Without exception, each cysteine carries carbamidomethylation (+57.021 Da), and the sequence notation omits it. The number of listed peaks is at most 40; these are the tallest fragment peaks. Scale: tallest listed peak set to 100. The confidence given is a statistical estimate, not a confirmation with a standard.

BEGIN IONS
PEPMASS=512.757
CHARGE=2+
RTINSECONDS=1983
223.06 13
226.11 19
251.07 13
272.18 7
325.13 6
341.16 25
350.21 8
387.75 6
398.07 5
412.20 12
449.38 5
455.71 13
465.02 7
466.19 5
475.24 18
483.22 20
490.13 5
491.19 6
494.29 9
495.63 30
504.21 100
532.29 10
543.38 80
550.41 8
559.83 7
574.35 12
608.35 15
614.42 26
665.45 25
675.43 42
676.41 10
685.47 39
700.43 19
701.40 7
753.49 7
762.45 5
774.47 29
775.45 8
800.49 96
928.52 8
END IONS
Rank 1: SYVTVQDGR
Reliability: 0.99
Modified residues: none; Molecular formula: C43H69N13O16; Calculated monoisotopic mass: 1023.4985 Da; Bond coverage: 4 of 8; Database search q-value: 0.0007; Protein's organism: Thermaerobacillus caldiproteolyticus; Observed mass: 1023.499 Da; Residues whose order the peaks leave open: S1-Y2, Q6-R9
Ions assigned: 504.21 is parent-H2O++ | 675.43 is y6 | 774.47 is y7 | 475.24 is y4 | 251.07 is b2 | 223.06 is a2 | 574.35 is y5 | 676.41 is y6 iso1 | 532.29 is b5-H2O | 550.41 is b5 | 350.21 is b3 | 387.75 is y7++

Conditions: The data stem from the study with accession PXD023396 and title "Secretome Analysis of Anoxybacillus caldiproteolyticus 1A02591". The sample derives from Thermaerobacillus caldiproteolyticus. enzyme=trypsin. Precursors were fragmented using CID; instrument: LTQ Orbitrap Elite. Fragment masses are of low resolution, good to about 0.5 m/z.